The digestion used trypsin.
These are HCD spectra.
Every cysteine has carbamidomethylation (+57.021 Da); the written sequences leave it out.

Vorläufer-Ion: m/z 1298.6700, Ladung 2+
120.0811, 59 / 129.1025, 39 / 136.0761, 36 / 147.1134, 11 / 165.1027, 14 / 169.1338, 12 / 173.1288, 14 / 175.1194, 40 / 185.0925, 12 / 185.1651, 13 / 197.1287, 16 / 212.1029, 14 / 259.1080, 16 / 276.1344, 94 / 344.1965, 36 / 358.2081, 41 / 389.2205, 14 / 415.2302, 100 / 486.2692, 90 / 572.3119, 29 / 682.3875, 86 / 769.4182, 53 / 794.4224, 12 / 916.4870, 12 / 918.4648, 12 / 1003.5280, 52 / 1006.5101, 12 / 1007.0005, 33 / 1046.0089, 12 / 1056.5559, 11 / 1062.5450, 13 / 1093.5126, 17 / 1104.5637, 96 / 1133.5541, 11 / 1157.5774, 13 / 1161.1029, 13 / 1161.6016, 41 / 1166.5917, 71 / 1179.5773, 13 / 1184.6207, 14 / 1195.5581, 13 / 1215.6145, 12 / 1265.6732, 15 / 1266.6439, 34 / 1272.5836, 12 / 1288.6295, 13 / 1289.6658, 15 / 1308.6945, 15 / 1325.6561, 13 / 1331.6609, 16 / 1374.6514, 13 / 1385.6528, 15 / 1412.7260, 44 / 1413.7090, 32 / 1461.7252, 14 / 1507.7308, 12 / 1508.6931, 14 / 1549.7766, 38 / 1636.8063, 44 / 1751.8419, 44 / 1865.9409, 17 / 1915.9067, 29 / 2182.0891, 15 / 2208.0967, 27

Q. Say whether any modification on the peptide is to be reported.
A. No reportable modification.

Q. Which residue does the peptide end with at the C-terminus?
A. Lysine, symbol K.

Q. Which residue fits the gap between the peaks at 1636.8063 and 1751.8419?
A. The gap comes to 115.0356. The residue that fits is aspartate (D), residue mass 115.0269.

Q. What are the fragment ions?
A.
- y4, 415.2302
- y20^2, 1104.5637
- b2, 276.1344
- b4, 486.2692
- y7, 682.3875
- y11, 1166.5917
- imm(F), 120.0811
- y8, 769.4182
- y10, 1003.5280
- y13, 1412.7260
- y16, 1751.8419
- y15, 1636.8063
- y3, 358.2081
- y1-H2O, 129.1025
- y14, 1549.7766
- int. PVF, 344.1965
- imm(Y), 136.0761
- b12-NH3, 1413.7090
- int. PVFLD, 572.3119
- y20, 2208.0967
- b2-NH3, 259.1080
- b11, 1331.6609
- int. PV, 197.1287
- b19, 2182.0891
- precursor-H2O^2, 1289.6658
- y12, 1265.6732
- b10, 1184.6207
- b3, 389.2205
- int. PN, 212.1029
- y21^2, 1161.1029
- b17^2, 1006.5101
- int. PV-CO, 169.1338
- int. SP, 185.0925
- y9, 916.4870
- y1, 147.1134

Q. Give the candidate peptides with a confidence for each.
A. FQLPVFLDSHFVYSFSPVAGPNK
Reliability: 99%

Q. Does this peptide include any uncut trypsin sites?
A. Zero missed sites.